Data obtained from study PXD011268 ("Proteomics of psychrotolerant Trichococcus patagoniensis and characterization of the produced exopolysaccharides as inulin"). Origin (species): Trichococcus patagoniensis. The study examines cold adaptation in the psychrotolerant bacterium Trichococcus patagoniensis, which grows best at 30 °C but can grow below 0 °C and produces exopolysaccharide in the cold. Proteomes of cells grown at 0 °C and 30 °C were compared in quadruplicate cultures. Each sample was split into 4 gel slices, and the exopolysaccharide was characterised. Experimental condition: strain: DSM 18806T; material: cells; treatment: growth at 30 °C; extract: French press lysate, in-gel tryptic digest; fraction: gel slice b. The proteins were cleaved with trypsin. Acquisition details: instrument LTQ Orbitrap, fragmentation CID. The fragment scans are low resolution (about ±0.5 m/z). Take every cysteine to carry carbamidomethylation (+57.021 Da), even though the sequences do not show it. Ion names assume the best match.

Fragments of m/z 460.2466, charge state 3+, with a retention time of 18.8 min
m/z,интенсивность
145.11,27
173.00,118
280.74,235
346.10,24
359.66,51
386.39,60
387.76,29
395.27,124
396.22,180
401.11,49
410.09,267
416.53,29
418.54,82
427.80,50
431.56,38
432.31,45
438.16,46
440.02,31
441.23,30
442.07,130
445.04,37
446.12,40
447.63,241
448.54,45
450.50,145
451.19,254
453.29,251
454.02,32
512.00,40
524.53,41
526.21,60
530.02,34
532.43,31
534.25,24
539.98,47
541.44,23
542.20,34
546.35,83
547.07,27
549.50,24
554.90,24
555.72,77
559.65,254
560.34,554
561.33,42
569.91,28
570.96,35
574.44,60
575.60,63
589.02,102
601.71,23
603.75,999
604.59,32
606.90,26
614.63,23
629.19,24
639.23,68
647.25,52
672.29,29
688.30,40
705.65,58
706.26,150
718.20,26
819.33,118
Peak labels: y5 560.34; y5²⁺ 280.74; y10²⁺ 603.75; b2 +TA 173.00; b6 706.26; b7 +I 819.33; b7²⁺ 410.09; y5-H2O 542.20; a2 145.11; y5 13C 561.33
Best match: TAFKEEIPNTTK
Assignment confidence: almost certain
Intensity explained: 42%
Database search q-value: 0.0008
Protein match: ATP-binding cassette subfamily B protein (C8U37_103189, A0A2T5IPT7)
Position in protein: 511-522
Organism: Trichococcus patagoniensis
Stretches of unproven order: T1-A2, F3-E6, P8-K12